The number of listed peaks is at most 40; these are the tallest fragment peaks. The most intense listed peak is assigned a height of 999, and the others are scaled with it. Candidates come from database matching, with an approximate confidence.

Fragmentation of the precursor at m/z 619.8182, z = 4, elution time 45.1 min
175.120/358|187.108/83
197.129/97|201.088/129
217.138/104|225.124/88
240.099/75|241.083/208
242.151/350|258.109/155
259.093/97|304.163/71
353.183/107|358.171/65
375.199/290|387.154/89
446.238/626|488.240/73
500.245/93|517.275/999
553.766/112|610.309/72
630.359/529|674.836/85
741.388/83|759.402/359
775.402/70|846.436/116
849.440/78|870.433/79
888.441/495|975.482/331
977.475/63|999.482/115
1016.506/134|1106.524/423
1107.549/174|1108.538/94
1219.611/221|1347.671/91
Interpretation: K[+58.0055]LKSMEAEMIQLQEELAAAER
Estimated confidence: uncertain
Alternative assignments: KLK[+58.0055]SMEAEMIQLQEELAAAER - outside chance
The peaks do not settle the modification site.
Neutral mass: 2475.244 Da
Assignments (first sequence):
- 517.275: y5
- 446.238: y4
- 630.359: y6
- 888.441: y8
- 1106.524: b9
- 759.402: y7
- 175.120: y1
- 242.151: internal-IQ
- 975.482: b8
- 375.199: y3
- 1219.611: b10
- 241.083: internal-EE-H2O
- 258.109: internal-QE
- 1016.506: y9
- 201.088: internal-EA
- 846.436: b7
- 999.482: y9-NH3
- 553.766: b9++
- 259.093: internal-EE
- 500.245: y5-NH3
- 1347.671: b11
- 387.154: internal-QEE
- 741.388: y7-H2O
- 870.433: y8-H2O
- 240.099: internal-QE-H2O
- 610.309: b10++
- 304.163: y2
- 775.402: b6
- 358.171: y3-NH3

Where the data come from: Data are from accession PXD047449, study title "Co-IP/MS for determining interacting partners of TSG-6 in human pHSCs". Species: Homo sapiens. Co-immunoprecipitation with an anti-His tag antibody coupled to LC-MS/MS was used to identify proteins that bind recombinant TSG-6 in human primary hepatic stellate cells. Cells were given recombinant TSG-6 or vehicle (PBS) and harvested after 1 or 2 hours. The sample: material: primary hepatic stellate cells; treatment: vehicle (PBS); time: 1 h; extract: anti-His tag co-immunoprecipitation. The enzyme used for digestion was trypsin. Instrument: Orbitrap Fusion, HCD.